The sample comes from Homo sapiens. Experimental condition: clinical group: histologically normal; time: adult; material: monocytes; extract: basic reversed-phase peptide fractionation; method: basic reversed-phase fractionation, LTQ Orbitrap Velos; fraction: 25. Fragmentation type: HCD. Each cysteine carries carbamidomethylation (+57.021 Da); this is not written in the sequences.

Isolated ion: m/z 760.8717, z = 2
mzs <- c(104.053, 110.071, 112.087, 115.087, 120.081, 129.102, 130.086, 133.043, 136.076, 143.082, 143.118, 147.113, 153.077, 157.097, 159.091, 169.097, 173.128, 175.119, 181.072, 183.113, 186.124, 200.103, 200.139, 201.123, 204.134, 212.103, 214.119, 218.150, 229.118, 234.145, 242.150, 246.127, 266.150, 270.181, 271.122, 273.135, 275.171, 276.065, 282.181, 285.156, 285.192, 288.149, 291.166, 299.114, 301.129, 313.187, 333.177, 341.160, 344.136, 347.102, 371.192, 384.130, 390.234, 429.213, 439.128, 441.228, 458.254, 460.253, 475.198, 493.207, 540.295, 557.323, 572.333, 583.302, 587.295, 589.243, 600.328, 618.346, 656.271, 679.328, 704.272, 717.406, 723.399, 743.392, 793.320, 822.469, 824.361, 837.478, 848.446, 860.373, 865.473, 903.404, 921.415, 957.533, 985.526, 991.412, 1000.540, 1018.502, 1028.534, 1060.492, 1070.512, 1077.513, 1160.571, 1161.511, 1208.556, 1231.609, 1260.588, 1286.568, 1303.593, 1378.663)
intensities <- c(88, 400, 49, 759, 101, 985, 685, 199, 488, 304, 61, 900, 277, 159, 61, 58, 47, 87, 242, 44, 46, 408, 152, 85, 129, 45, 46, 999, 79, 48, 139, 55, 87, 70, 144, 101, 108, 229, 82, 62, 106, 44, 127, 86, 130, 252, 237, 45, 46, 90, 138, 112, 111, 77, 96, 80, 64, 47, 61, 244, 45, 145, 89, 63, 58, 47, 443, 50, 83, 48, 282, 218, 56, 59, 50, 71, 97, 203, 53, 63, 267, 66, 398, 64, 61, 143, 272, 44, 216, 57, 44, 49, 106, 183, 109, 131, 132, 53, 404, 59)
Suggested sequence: [Carbamyl]-VGLMRPPAYCDAK
Reliability: secure
Molecular formula: C65H105N19O19S2 | Mass error: +0.8 ppm | Share of listed intensity explained: 67% | Taxon: Homo sapiens | Measured neutral mass: 1519.729 Da | Order not fixed by the main ion series: P7-A8
Fragment assignments: 147.11 = y1+, 218.15 = y2+, 333.18 = y3+, 493.21 = y4+, 656.27 = y5+, 824.36 = y7+, 921.42 = y8+, 1077.51 = y9+, 1208.56 = y10+, 1378.66 = y12+, 143.08 = b1+, 200.10 = b2+, 313.19 = b3+, 600.33 = b5+, 865.47 = b8+, 1028.53 = b9+, 1303.59 = b11+, 129.10 = y1-H2O+, 130.09 = y1-NH3+, 200.14 = y2-H2O+, 201.12 = y2-NH3+, 475.20 = y4-H2O+, 903.40 = y8-H2O+, 1060.49 = y9-NH3+, 583.30 = b5-NH3+, 848.45 = b8-NH3+, 1286.57 = b11-NH3+, 115.09 = a1+, 285.19 = a3+, 572.33 = a5+, 837.48 = a8+, 1000.54 = a9+, 169.10 = int(PA), 266.15 = int(PPA), 276.07 = int(CD), 288.15 = int(MR), 347.10 = int(CDA), 429.21 = int(PPAY), 439.13 = int(YCD), 458.25 = int(GLMR), 589.24 = int(PPAYC), 704.27 = int(PPAYCD), 104.05 = Imm-M, 112.09 = Imm-R-NH3, 133.04 = Imm-C(cam), 136.08 = Imm-Y